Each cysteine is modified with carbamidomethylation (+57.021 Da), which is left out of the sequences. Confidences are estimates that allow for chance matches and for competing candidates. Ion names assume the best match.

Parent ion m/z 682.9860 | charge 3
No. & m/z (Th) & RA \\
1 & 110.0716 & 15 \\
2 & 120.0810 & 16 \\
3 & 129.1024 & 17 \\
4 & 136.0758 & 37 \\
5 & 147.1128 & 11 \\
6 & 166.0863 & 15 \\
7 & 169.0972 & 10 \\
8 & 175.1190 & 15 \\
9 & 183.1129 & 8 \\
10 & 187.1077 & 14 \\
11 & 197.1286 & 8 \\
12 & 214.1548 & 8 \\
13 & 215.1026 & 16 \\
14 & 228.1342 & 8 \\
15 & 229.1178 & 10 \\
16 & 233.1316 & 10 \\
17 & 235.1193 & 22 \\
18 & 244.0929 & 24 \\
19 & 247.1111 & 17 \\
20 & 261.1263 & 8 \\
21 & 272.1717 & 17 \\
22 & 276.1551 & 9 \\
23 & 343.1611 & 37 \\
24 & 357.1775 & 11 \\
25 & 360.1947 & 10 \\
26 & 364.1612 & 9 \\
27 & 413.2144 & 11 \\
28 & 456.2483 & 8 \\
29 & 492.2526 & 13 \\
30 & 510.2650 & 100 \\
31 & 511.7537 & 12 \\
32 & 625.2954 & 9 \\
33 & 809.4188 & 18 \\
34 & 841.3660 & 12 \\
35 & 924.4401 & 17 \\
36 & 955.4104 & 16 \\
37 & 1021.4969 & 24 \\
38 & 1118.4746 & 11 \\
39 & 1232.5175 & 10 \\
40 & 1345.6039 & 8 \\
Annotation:
147.1128  y1 +K
276.1551  y2 +E
413.2144  y3 +H
510.2650  y4 +P
625.2954  y5 +D
841.3660  y7 +TD
955.4104  y8 +N
1118.4746  y9 +Y
1232.5175  y10 +N
1345.6039  y11 +L
215.1026  b2 +VD
343.1611  b3 +Q
456.2483  b4 +I
129.1024  y1-H2O
492.2526  y4-H2O
187.1077  a2
228.1342  internal LN
233.1316  internal M(+15.99)L-CO
235.1193  internal PH
244.0929  internal DQ
247.1111  internal VM(+15.99)
261.1263  internal M(+15.99)L
357.1775  internal DQI
360.1947  internal IVM(+15.99)
364.1612  internal PHE
110.0716  H immonium
136.0758  Y immonium
Proposed peptide: VDQIVM(+15.99)LNYNTDDPHEK
Confidence: 0.99
Formula: C87H135N23O32S
Calculated monoisotopic mass: 2045.9364 Da
Precursor error: -0.1 ppm
Intensity explained: 73%
Cleavages seen: 13 of 16
Species: Spodoptera frugiperda
Precursor neutral mass: 2045.936 Da
Order taken from the database: V1-D2, V5-M6, T11-D12

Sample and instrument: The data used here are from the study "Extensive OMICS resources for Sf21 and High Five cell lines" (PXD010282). Organisms in this study: Spodoptera frugiperda and Trichoplusia ni. Conditions of this sample: strain: Sf21; material: cells; extract: tryptic peptides, high pH reversed-phase prefractionated; method: MaxQuant Andromeda peak list, HCD FTMS. Cleaved with trypsin. These are deconvoluted peaks, so an ion of higher charge, the precursor included, can appear at its 1+ m/z.